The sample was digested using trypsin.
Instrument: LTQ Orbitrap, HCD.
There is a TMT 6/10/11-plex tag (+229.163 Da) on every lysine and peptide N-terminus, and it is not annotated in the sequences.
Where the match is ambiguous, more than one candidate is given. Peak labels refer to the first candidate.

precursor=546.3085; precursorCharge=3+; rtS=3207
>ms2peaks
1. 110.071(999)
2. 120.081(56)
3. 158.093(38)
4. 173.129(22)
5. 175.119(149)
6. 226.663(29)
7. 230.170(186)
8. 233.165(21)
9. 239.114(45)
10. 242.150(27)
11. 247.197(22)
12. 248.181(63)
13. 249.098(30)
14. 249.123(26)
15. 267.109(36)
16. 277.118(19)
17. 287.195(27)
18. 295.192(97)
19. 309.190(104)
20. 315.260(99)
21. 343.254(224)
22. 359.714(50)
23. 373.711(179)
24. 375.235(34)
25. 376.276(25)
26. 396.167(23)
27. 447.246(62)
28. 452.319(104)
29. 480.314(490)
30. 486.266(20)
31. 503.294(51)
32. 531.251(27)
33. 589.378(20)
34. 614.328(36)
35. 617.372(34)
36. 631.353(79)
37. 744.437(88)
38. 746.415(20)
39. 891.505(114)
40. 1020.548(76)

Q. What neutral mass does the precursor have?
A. In daltons, 1635.904, from (m/z − 1.00728) × 3.

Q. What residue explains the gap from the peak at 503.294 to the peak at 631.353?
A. The residue matching the gap of 128.059 is glutamine (Q), residue mass 128.059.

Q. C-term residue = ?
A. It is arginine (R).

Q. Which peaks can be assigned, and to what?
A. 175.119: y1 +R; 375.235: y3 +SL; 503.294: y4 +Q; 631.353: y5 +Q; 744.437: y6 +L; 891.505: y7 +F; 1020.548: y8 +E; 343.254: b1 +L; 480.314: b2 +H; 617.372: b3 +H; 309.190: b3^2; 746.415: b4 +E; 373.711: b4^2; 447.246: b5^2 +F; 158.093: y1-NH3; 486.266: y4-NH3; 614.328: y5-NH3; 315.260: a1; 452.319: a2; 589.378: a3; 239.114: int. HE-CO; 242.150: int. LQ; 249.098: int. HE-H2O; 249.123: int. EF-CO; 267.109: int. HE; 277.118: int. EF; 110.071: H immonium; 120.081: F immonium; 230.170: tag ion

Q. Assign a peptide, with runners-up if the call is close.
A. {"LHHEFLQQSLR": 0.99}

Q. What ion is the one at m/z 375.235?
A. The signal at m/z 375.235 is annotated y3: the last 3 residues (SLR), charge 1+.

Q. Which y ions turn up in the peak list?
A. y1, y3, y4, y5, y6, y7 and y8.

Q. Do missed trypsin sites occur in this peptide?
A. No.

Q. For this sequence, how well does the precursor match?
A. theoretical_mz=546.3089; error=-0.7 ppm.